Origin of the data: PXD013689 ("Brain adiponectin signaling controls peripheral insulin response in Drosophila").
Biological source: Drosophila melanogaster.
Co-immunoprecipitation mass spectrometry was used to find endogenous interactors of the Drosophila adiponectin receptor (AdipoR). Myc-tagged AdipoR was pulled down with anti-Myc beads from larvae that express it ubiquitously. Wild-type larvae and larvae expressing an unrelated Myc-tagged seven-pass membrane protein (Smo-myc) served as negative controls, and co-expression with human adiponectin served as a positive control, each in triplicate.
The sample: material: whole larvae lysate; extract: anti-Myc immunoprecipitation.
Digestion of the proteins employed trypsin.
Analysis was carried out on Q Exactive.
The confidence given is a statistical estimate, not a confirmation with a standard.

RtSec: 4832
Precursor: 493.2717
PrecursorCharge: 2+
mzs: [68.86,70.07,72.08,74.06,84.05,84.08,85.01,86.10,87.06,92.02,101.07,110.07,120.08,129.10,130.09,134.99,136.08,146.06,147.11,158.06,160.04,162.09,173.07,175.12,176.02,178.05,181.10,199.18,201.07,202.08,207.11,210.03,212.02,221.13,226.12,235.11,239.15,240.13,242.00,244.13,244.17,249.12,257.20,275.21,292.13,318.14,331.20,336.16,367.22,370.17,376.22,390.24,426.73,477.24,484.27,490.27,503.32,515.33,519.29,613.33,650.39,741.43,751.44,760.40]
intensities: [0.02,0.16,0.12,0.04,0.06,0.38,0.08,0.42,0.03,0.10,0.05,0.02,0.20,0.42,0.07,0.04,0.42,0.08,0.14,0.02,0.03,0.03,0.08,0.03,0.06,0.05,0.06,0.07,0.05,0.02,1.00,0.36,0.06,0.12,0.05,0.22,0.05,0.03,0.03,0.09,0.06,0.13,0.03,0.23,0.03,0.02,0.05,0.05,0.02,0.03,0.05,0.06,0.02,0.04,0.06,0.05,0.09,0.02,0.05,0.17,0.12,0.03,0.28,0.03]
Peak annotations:
y1 +K	147.11
y2 +K	275.21
y3 +D	390.24
y4 +L	503.32
y5 +F	650.39
y6 +T	751.44
y6++	376.22
b2 +SF	235.11
b3 +T	336.16
y1-H2O	129.10
y1-NH3	130.09
y2-H2O	257.20
y6-H2O++	367.22
b3-H2O	318.14
a2	207.11
precursor-H2O++	484.27
internal FT-CO	221.13
internal DK	244.13
internal FT	249.12
immonium T	74.06
immonium K-NH3	84.08
immonium L/I	86.10
immonium F	120.08
Top candidate: SFTFLDKK
Reliability: 0.99
Modifications: none; Chemical formula: C47H72N10O13; Cleavages seen: 6 of 7; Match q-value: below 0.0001; Organism: Drosophila melanogaster; Order not fixed by the main ion series: S1-F2